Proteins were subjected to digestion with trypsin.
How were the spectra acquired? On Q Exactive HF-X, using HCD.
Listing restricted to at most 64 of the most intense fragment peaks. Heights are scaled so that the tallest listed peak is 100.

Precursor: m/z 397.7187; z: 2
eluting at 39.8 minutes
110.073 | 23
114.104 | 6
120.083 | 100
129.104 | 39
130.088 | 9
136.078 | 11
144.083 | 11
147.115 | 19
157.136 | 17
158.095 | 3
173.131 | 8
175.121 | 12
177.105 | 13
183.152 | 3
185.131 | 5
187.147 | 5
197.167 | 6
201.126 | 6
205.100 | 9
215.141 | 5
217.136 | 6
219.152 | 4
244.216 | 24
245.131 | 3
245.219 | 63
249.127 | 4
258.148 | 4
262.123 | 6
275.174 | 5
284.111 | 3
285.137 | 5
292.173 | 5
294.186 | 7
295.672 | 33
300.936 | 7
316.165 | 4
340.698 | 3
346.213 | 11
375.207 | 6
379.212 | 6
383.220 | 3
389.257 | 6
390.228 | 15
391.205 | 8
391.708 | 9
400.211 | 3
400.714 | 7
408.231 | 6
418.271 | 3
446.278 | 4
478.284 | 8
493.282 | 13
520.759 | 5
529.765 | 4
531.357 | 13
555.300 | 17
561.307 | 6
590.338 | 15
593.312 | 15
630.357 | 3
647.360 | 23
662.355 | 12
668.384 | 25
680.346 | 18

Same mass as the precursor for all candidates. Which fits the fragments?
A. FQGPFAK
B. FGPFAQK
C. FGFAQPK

The answer is B. In terms of matched b and y ions, the counts are 2 for A, 8 for B and 5 for C.

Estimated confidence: 99%
Peak labels: imm F (120.083); y1-H2O+ (129.104); y1-NH3+ (130.088); y1+ (147.115); a2+ (177.105); b2+ (205.100); y2-NH3+ (258.148); y2+ (275.174); y5++ (295.672); y3+ (346.213); y4+ (493.282); y5+ (590.338); y6+ (647.360)